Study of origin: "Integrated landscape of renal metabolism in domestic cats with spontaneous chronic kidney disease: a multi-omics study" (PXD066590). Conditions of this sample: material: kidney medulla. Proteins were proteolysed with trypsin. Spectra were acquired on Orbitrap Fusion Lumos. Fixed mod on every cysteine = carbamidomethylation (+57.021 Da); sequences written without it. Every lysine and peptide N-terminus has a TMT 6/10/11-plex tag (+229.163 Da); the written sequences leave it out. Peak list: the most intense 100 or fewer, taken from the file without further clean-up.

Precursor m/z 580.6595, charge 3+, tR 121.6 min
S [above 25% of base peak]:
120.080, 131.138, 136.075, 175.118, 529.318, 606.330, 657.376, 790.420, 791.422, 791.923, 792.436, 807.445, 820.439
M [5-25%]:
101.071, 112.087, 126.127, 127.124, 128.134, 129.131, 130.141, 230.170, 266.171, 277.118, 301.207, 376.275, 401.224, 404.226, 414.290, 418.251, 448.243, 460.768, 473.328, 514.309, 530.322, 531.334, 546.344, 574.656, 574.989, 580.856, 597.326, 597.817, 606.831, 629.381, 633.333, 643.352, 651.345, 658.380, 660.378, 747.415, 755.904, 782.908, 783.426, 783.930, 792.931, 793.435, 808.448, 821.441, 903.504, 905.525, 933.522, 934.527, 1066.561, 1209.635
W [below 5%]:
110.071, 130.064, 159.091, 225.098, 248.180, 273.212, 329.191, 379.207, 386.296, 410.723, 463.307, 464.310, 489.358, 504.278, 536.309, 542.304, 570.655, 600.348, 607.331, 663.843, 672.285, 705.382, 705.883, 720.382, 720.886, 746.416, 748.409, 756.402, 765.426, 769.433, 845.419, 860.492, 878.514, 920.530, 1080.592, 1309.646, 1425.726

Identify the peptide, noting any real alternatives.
{"AIDQYIFELSRR": "99%"}

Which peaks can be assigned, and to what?
- y1, 175.118
- y3, 418.251
- y4, 531.334
- y4++, 266.171
- y5, 660.378
- y6, 807.445
- y6++, 404.226
- y7, 920.530
- y7++, 460.768
- y8++, 542.304
- y9++, 606.330
- y10++, 663.843
- y11++, 720.382
- b1, 301.207
- b2, 414.290
- b3, 529.318
- b4, 657.376
- b5, 820.439
- b6, 933.522
- b7, 1080.592
- b8, 1209.635
- b11++, 783.426
- y3-NH3, 401.224
- y4-NH3, 514.309
- y5-NH3, 643.352
- y6-NH3, 790.420
- y7-NH3, 903.504
- y8-NH3, 1066.561
- y9-H2O++, 597.326
- y9-NH3++, 597.817
- y10-NH3, 1309.646
- a1, 273.212
- a2, 386.296
- a4, 629.381
- a6, 905.525
- p-H2O+++, 574.656
- FE internal, 277.118
- immonium Q, 101.071
- immonium R-NH3, 112.087
- immonium F, 120.080
- immonium Y, 136.075
- cleaved tag, 230.170
- tag reporter, 126.127
- tag reporter, 127.124
- tag reporter, 128.134
- tag reporter, 129.131
- tag reporter, 130.141
- tag reporter, 131.138
- b3 M+1, 530.322
- p-H2O+++ M+1, 574.989
- y9++ M+1, 606.831
- y9++ M+2, 607.331
- b4 M+1, 658.380
- y11++ M+1, 720.886
- b11++ M+1, 783.930
- y6 M+1, 808.448
- b5 M+1, 821.441
- b6 M+1, 934.527

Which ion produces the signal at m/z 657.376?
Peak at m/z 657.376, assigned b4: the first 4 residues (AIDQ), charge 1+.

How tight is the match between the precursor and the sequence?
Theory gives m/z 580.6596; the error is then -0.1 ppm.

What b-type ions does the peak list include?
b1, b2, b3, b4, b5, b6, b7, b8 and b11.

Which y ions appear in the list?
y1, y3, y4, y5, y6, y7, y8, y9, y10 and y11.